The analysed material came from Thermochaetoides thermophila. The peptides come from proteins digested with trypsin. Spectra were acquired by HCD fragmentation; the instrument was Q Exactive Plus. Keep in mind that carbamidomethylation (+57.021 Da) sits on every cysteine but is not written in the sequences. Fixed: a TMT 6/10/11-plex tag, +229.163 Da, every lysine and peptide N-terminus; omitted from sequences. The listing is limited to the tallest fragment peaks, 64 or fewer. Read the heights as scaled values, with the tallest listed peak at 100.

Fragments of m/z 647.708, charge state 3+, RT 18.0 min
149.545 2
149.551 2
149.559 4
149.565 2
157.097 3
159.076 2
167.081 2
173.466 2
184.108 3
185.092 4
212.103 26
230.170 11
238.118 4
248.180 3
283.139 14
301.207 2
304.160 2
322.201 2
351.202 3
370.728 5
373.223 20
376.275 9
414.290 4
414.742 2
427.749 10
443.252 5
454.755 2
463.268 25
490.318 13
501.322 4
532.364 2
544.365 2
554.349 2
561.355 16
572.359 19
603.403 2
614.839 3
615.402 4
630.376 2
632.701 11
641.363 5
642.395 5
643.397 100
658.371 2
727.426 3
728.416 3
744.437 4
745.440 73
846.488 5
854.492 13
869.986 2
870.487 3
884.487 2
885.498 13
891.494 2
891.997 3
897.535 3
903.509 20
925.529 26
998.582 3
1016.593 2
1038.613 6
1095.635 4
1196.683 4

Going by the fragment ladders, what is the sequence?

Since the precursor at m/z 647.708 has charge 3+, its neutral mass is 1940.102 Da.

The y series goes from the C-terminus, and its starting value is water plus a proton (19.018):
y1 376.275: +357.257 = K(+229.16)
y2 490.318: +114.043 = N
y3 561.355: +71.037 = A
y5 745.440: +184.085 = a gap that could be P + S
y6 846.488: +101.048 = T
y7 903.509: +57.021 = G
y8 1016.593: +113.084 = L/I
Intact peptide (MH+) less the final y ion: 924.52 = a stretch that the mass alone does not identify

b ladder, starting at 1.007 for a proton, read from the N-terminus:
b1 301.207: +300.200 = A with the terminal +229.16
b2 414.290: +113.083 = L/I
b3 501.322: +87.032 = S
b4 572.359: +71.037 = A
b5 643.397: +71.038 = A
b7 854.492: +211.095 = a gap that could be N + P
b8 925.529: +71.037 = A
b9 1038.613: +113.084 = L/I
b10 1095.635: +57.022 = G
b11 1196.683: +101.048 = T

These steps get as far as ALSAA(211.095 Da)ALGT(184.085 Da)ANK, leaving the gaps open. Each L may be isoleucine.

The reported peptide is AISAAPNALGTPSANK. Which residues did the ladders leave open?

211.095 = PN (calculated 211.096)
184.085 = PS (calculated 184.085)
Whole peptide: calculated 1940.110 Da, measured 1940.102.

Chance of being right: 99%
Labelled peaks:
m/z 643.397: b_5
m/z 745.440: y_5
m/z 212.103: int PN
m/z 925.529: b_8
m/z 903.509: y_7
m/z 373.223: y_5++
m/z 572.359: b_4
m/z 561.355: y_3
m/z 283.139: int APN
m/z 885.498: y_7-H2O
m/z 854.492: b_7
m/z 490.318: y_2
m/z 230.170: cleaved tag
m/z 376.275: y_1
m/z 1038.613: b_9
m/z 443.252: y_7-H2O++
m/z 846.488: y_6
m/z 501.322: b_3
m/z 414.290: b_2
m/z 615.402: a_5
m/z 1196.683: b_11
m/z 1095.635: b_10
m/z 185.092: int PS
m/z 897.535: a_8
m/z 998.582: y_8-H2O
m/z 727.426: y_5-H2O
m/z 728.416: y_5-NH3
m/z 184.108: int PN-CO
m/z 157.097: int PS-CO
m/z 554.349: b_4-H2O
m/z 301.207: b_1
m/z 159.076: int SA
m/z 1016.593: y_8
m/z 414.742: y_6-H2O++
m/z 167.081: int PS-H2O
m/z 544.365: a_4
m/z 630.376: y_4-H2O